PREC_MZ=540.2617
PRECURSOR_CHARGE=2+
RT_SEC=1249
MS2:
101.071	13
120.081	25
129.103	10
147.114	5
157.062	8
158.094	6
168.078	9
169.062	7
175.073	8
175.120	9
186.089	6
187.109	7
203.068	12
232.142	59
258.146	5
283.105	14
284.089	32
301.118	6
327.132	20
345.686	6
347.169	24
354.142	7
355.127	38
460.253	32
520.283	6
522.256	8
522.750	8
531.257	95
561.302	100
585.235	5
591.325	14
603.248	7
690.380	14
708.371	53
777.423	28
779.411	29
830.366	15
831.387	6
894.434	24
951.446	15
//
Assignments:
y1+ +R 175.120
y2+ +G 232.142
y3+ +D 347.169
y4+ +L 460.253
y5+ +T 561.302
y6+ +F 708.371
y7+ +A 779.411
y8+ +D 894.434
y9+ +G 951.446
b2+ +QG 186.089
b3+ +D 301.118
y6-H2O++ 345.686
b2-H2O+ 168.078
b2-NH3+ 169.062
b3-H2O+ 283.105
b3-NH3+ 284.089
b4-H2O+ 354.142
b4-NH3+ 355.127
b6-NH3+ 603.248
b8-H2O+ 830.366
a1+ 101.071
a2+ 158.094
precursor-H2O++ 531.257
imm(F) 120.081
Suggested sequence: QGDAFTLDGR
How sure: 0.99
Alternative assignments: -
Mods: none; Elemental formula: C45H70N14O17; Theoretical neutral mass: 1078.5043 Da; Matched intensity: 79%; Backbone bonds with an ion: 9 of 9; Source protein: Magnesium/cobalt efflux protein (C3Y92_12040, A0A4P6HL95); Protein positions: 241-250; Residues whose order the peaks leave open: none

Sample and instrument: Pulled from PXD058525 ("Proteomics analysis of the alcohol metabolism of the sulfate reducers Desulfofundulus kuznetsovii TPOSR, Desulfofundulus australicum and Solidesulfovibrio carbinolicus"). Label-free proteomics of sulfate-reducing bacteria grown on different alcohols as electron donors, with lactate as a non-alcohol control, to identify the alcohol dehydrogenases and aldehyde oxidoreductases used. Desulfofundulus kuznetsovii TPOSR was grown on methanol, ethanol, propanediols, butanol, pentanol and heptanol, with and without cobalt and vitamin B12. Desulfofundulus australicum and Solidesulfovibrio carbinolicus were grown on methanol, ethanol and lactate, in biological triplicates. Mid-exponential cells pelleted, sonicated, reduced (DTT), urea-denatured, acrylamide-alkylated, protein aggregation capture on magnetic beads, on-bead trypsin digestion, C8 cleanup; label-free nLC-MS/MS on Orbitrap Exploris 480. Recorded for this sample: material: cells; genotype: wild type; treatment: electron donor: ethanol; dose: 20 mM; medium: sulfate basal medium with cobalt and vitamin B12; time: mid-exponential phase. Protease: trypsin. Which instrument and fragmentation? Orbitrap Exploris 480 and HCD.